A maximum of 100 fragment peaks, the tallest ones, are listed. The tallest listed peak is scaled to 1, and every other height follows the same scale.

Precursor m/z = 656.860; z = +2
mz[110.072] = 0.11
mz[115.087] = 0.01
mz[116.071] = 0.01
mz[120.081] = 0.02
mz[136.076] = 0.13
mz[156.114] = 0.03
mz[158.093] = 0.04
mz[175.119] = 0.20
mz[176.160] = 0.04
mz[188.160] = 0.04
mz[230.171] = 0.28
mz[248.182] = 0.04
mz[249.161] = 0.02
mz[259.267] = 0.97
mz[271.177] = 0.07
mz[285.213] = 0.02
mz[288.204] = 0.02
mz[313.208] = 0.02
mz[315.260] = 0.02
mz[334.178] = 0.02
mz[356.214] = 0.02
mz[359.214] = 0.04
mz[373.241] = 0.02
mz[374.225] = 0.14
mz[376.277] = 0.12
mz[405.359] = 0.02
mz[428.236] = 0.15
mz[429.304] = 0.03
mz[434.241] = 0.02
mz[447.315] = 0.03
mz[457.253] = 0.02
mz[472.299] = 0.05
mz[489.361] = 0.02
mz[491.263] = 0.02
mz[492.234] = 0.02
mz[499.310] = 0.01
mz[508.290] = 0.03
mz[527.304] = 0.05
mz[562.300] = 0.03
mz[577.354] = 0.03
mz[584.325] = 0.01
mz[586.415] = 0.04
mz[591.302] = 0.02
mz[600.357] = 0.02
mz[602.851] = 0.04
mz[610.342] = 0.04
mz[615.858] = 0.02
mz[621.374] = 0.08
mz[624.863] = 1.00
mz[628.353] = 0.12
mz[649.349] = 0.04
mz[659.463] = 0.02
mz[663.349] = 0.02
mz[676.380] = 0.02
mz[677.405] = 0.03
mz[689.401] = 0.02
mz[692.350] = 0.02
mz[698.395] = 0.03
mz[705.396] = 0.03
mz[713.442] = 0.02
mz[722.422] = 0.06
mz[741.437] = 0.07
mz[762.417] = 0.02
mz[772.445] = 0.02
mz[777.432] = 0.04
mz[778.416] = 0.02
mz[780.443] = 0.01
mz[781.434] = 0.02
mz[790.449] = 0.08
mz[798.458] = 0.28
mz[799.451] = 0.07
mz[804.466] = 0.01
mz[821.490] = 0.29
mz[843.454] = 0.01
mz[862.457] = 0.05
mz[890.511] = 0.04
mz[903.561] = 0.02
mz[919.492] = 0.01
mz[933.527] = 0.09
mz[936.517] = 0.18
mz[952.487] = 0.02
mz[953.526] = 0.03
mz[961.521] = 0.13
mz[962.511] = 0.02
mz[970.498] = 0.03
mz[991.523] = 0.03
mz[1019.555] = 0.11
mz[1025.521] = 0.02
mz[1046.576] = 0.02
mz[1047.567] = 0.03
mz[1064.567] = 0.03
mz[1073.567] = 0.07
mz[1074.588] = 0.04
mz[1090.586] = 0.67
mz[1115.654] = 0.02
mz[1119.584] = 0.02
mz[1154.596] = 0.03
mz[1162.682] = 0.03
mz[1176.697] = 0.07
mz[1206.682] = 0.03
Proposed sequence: (tmt)-M(ox)DVTLGYLR, 99%
Theoretical neutral mass: 1311.7060 Da
Share of listed intensity explained: 46%
Bonds covered: 8 of 8
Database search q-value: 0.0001
Source protein: Sigma-G-dependent sporulation-specific SASP protein (csgA, P54379)
Position in protein: 1-9
Protein's organism: Bacillus subtilis
Identified fragments:
- 175.119: y1
- 288.204: y2
- 508.290: y4
- 621.374: y5
- 722.422: y6
- 821.490: y7
- 936.517: y8
- 492.234: b2
- 591.302: b3
- 692.350: b4
- 862.457: b6
- 1025.521: b7
- 158.093: y1-17
- 271.177: y2-17
- 434.241: y3-17
- 491.263: y4-17
- 705.396: y6-17
- 804.466: y7-17
- 919.492: y8-17
- 428.236: b2-64
- 527.304: b3-64
- 628.353: b4-64
- 741.437: b5-64
- 798.458: b6-64
- 961.521: b7-64
- 624.863: p-64^2
- 136.076: Imm-Y
- 230.171: tag ion

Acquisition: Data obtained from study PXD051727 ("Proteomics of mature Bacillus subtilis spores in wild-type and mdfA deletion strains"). The origin of the sample is Bacillus subtilis PY79. Sample details: strain: PY79; material: mature spores; extract: high pH reversed-phase peptide fraction; fraction: 3. The protein sample was treated with trypsin for digestion. Instrument = Orbitrap Fusion.